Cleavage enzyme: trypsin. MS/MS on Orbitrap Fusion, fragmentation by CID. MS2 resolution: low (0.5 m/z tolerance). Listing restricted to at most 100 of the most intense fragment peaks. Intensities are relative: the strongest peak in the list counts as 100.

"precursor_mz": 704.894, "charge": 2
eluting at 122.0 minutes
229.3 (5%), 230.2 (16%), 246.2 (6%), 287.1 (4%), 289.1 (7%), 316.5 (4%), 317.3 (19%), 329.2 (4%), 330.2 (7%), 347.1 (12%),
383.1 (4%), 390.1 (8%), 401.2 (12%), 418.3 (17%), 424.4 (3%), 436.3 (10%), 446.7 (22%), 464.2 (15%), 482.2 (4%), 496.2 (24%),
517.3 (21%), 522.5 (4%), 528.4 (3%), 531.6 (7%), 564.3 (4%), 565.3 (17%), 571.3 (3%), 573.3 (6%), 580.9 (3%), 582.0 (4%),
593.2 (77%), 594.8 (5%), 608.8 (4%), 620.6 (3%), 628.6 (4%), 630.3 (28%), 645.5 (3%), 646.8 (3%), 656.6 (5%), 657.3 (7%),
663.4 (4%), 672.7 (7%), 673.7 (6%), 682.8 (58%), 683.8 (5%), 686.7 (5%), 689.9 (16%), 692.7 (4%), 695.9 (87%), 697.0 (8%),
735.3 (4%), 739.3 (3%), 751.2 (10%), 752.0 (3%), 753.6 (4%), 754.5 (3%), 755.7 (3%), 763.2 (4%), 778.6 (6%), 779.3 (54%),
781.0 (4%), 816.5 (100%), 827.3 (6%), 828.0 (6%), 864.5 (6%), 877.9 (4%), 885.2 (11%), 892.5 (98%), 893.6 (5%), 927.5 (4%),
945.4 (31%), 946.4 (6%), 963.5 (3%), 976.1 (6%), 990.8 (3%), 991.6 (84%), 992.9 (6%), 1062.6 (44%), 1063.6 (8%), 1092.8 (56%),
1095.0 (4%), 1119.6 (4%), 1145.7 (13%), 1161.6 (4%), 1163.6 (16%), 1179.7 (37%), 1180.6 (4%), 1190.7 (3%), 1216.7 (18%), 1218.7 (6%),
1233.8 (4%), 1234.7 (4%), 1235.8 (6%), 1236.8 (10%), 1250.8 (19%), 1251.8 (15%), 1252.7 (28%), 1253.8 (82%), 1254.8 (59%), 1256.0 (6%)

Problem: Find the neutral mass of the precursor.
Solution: First m/z − 1.00728, then × 2: 1407.773 Da.

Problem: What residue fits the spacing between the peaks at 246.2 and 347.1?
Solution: The interval measures 100.9 and matches threonine (T), residue mass 101.0.

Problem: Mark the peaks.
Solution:
y7	816.5
b5	892.5
precursor-H2O++	695.9
b6	991.6
b3	593.2
y9	1092.8
b4	779.3
b7	1062.6
y8	945.4
y6	630.3
y5	517.3
b1	317.3
b9-H2O	1216.7
y4	418.3
a3	565.3
b8	1163.6
b2	464.2
b8-H2O	1145.7
y4-NH3	401.2
y3	347.1
a2	436.3
b7 isotope	1063.6
a1	289.1
y3-NH3	330.2
y8 isotope	946.4
y2	246.2
b5 isotope	893.6
y3-H2O	329.2
y8-H2O	927.5

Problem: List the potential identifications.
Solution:
1) (tmt)-SFEWLVATAR - 99%

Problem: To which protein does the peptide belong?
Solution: Exosome complex exonuclease RRP44 (PAPYR_4419, A0ABQ8ULG3), residues 798 to 807.

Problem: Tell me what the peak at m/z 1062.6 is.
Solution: The m/z 1062.6 peak is b7, meaning the first 7 residues (SFEWLVA), charge 1+.

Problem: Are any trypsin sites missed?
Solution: None were missed.